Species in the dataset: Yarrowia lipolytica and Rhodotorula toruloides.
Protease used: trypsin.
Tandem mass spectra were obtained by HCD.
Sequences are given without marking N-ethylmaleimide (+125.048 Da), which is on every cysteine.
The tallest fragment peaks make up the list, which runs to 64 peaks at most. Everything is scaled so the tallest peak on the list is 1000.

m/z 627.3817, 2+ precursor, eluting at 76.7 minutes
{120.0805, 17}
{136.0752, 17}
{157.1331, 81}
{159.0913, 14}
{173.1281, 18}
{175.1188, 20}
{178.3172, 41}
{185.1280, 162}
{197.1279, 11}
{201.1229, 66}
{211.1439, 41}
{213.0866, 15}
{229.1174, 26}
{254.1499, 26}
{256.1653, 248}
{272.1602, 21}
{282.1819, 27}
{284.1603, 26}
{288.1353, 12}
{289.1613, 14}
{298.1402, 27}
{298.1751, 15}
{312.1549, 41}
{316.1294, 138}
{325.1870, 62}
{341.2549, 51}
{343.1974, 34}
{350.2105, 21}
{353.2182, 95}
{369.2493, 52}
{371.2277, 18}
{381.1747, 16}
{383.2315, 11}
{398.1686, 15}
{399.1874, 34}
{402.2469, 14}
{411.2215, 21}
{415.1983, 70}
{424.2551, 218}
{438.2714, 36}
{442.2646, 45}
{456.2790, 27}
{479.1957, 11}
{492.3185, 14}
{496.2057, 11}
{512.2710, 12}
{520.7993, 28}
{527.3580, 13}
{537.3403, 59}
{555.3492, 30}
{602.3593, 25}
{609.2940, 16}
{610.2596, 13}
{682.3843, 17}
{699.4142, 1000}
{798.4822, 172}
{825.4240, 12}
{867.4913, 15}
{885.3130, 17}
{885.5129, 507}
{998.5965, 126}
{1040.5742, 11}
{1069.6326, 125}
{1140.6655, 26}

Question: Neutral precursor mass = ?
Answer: Neutral mass = 2 × (m/z − 1.00728) = 1252.749 Da.

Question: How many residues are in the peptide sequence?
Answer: 12 residues.

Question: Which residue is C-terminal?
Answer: Arginine (R)

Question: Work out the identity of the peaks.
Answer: 175.1188 -> y1 +R; 289.1613 -> y2 +N; 402.2469 -> y3 +L; 602.3593 -> y5 +SL; 699.4142 -> y6 +P; 350.2105 -> y6++; 798.4822 -> y7 +V; 885.5129 -> y8 +S; 998.5965 -> y9 +L; 1069.6326 -> y10 +A; 1140.6655 -> y11 +A; 185.1280 -> b2 +LA; 256.1653 -> b3 +A; 369.2493 -> b4 +L; 456.2790 -> b5 +S; 555.3492 -> b6 +V; 682.3843 -> y6-NH3; 438.2714 -> b5-H2O; 537.3403 -> b6-H2O; 157.1331 -> a2; 341.2549 -> a4; 527.3580 -> a6; 173.1281 -> internal LS-CO; 197.1279 -> internal VP; 201.1229 -> internal LS; 254.1499 -> internal ALS-H2O; 272.1602 -> internal ALS; 284.1603 -> internal SVP; 298.1751 -> internal PSL; 343.1974 -> internal AALS; 371.2277 -> internal ALSV

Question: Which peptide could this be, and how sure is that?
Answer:
#1 LAALSVPSLLNR (confidence 99%)